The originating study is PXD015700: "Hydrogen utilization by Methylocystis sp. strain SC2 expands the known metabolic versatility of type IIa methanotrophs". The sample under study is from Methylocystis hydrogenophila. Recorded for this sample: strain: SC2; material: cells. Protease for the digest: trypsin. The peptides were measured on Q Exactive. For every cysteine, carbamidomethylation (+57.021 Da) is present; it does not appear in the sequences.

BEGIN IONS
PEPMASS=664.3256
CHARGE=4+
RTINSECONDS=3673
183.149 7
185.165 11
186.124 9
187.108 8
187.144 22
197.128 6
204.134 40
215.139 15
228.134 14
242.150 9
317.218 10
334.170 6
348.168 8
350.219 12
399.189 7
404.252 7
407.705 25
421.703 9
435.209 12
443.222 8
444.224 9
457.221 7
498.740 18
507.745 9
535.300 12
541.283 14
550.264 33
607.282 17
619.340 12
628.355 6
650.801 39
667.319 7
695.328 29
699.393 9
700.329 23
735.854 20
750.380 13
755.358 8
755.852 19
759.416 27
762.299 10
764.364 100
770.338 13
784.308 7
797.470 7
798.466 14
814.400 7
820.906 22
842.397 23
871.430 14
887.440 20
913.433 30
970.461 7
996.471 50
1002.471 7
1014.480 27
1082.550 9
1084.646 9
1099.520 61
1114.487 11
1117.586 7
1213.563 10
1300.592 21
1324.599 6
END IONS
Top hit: LVHGQCFATIGAVSNPDHMNTSIGK (confidence 50%); else LVHGQCFATLGAVSNPDHMNTSIGK (confidence 50%)
These differ only by I and L, which have the same mass.
Measured neutral mass: 2653.273 Da
Labelled peaks (top candidate):
- a2, 185.165
- y2-H2O, 186.124
- y2-NH3, 187.108
- int. TI-CO, 187.144
- int. TI-H2O, 197.128
- y2, 204.134
- int. TI, 215.139
- int. GAV, 228.134
- int. IGA, 242.150
- y3, 317.218
- b6++, 348.168
- b3, 350.219
- y4, 404.252
- b7++, 421.703
- y8++, 444.224
- b8++, 457.221
- b9-H2O++, 498.740
- b9++, 507.745
- b5, 535.300
- y10++, 550.264
- y11++, 607.282
- y6, 619.340
- y12++, 650.801
- b6, 695.328
- y13++, 700.329
- y14++, 735.854
- y7, 750.380
- y15-H2O++, 755.358
- y15-NH3++, 755.852
- y15++, 764.364
- a7, 814.400
- y16++, 820.906
- b7, 842.397
- y17++, 871.430
- y8, 887.440
- b8, 913.433
- b9-H2O, 996.471
- y9, 1002.471
- b9, 1014.480
- y10, 1099.520
- y11, 1213.563
- y12, 1300.592